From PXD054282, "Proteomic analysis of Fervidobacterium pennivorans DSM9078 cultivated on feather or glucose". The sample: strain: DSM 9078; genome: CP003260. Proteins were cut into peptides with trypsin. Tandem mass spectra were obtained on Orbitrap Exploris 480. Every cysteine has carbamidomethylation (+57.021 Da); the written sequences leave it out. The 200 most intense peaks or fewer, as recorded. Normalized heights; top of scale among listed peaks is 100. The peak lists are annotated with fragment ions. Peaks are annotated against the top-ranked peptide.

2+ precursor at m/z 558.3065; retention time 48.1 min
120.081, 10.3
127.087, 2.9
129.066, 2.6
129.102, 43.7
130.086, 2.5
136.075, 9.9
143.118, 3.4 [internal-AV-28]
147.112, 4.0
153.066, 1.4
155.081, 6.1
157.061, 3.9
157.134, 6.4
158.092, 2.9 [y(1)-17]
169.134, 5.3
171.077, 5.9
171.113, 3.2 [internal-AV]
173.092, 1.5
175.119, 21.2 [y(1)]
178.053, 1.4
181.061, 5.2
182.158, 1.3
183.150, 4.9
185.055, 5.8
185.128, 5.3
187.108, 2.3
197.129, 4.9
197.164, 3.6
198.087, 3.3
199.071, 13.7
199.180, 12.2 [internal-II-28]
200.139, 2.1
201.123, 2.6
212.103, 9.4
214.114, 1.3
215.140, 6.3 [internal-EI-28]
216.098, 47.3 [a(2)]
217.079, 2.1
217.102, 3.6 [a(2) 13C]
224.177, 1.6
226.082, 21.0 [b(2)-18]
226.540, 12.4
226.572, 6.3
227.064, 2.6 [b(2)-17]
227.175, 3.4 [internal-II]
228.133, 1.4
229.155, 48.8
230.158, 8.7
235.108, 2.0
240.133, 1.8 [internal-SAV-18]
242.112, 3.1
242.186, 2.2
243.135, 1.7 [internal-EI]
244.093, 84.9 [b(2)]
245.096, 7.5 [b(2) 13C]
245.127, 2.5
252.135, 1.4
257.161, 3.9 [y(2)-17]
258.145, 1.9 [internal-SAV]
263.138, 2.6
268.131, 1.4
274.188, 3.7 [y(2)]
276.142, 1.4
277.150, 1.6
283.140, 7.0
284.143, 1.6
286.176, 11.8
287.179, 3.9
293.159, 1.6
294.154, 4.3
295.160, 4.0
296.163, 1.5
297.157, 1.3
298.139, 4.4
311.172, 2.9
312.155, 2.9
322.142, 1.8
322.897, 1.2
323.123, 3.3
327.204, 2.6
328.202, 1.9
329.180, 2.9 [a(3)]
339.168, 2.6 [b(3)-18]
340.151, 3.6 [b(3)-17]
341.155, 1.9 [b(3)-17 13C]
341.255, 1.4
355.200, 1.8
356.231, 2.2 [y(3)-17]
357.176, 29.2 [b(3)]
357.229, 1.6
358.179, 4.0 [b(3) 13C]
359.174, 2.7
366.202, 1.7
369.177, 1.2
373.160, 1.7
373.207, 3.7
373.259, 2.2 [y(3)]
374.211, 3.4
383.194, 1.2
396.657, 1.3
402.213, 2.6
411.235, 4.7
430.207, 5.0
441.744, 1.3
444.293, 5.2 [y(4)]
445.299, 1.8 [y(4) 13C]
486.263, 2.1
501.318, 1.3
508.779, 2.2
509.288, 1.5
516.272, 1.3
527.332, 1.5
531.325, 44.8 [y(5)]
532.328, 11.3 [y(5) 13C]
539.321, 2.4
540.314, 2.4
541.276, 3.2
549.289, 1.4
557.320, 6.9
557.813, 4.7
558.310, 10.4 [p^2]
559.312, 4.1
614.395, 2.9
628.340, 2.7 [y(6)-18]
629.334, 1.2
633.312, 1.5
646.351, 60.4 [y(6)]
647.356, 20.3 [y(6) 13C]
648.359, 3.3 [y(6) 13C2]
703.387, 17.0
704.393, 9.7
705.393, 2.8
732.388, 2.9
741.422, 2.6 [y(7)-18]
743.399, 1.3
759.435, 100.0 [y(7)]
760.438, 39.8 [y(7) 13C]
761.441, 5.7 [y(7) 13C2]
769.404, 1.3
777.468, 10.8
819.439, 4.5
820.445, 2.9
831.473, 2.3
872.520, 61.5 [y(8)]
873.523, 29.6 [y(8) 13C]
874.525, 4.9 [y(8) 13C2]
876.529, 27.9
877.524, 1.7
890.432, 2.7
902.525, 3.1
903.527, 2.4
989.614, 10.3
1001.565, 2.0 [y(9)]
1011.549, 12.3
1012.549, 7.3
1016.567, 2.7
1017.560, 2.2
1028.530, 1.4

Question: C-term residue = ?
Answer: Residue: arginine (R).

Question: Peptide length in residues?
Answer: Peptide length = 10 residues.

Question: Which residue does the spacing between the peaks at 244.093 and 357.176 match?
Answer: Measured gap 113.083 versus residue mass 113.084: a match to leucine or isoleucine (L/I).

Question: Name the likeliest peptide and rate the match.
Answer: NEIIDSAVVR (prob. 99%)